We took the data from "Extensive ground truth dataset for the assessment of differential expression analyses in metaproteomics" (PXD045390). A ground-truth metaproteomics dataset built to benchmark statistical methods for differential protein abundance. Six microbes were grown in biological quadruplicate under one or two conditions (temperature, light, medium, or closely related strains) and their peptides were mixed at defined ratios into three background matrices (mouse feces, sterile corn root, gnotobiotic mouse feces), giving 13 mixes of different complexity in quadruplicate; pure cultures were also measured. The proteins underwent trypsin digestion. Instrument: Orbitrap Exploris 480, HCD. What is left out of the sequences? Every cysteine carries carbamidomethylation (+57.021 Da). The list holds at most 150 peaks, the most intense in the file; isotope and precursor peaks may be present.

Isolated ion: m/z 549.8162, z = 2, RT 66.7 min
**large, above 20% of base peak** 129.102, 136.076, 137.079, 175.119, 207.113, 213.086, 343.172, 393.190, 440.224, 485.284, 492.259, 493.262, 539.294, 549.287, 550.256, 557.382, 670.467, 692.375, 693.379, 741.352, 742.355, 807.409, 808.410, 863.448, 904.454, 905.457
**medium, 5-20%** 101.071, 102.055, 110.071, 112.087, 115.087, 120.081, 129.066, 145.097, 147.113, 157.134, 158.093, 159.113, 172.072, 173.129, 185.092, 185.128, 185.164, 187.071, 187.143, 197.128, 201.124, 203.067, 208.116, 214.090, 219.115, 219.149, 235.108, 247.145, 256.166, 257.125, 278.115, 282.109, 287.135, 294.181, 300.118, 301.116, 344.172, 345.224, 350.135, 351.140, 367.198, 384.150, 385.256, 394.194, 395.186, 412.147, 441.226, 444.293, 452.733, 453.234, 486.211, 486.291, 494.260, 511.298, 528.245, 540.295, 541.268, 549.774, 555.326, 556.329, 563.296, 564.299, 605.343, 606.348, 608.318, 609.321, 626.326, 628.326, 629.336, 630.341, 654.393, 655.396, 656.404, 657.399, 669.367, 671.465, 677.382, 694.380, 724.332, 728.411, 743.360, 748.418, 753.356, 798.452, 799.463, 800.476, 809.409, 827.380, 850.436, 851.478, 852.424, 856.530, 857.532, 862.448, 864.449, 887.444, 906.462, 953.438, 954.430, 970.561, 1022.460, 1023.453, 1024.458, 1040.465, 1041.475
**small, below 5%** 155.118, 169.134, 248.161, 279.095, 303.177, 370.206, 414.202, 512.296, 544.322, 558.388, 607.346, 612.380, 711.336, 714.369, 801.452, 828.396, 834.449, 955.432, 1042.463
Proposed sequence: GANGEIIVAVR
Conf.: confident
Mods: none
Monoisotopic mass: 1097.6193 Da
Precursor mass error: -1.3 ppm
Cleavages seen: 7 of 10
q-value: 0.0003
Precursor neutral mass: 1097.618 Da
Residues the ladder does not order: G1-A2, G4-E5, A9-V10
Peak annotations: 101.071 = a2, 102.055 = imm. E, 112.087 = imm. R-NH3, 129.066 = b2, 158.093 = y1-NH3, 175.119 = y1, 345.224 = y3, 412.147 = b5-NH3, 444.293 = y4, 557.382 = y5, 558.388 = y5 isotope, 670.467 = y6, 671.465 = y6 isotope, 808.410 = b9-NH3, 809.409 = b9-NH3 isotope, 856.530 = y8, 857.532 = y8 isotope, 970.561 = y9
Probably mixed in: RGEPVSDPDSIVSMR, 3+, precursor 548.94. Ions: 343.172 = b3, 393.190 = y3, 440.224 = b4, 492.259 = y4, 539.294 = b5, 605.343 = y5, 626.326 = b6, 692.375 = y6, 741.352 = b7, 807.409 = y7, 904.454 = y8, 953.438 = b9, 1040.465 = b10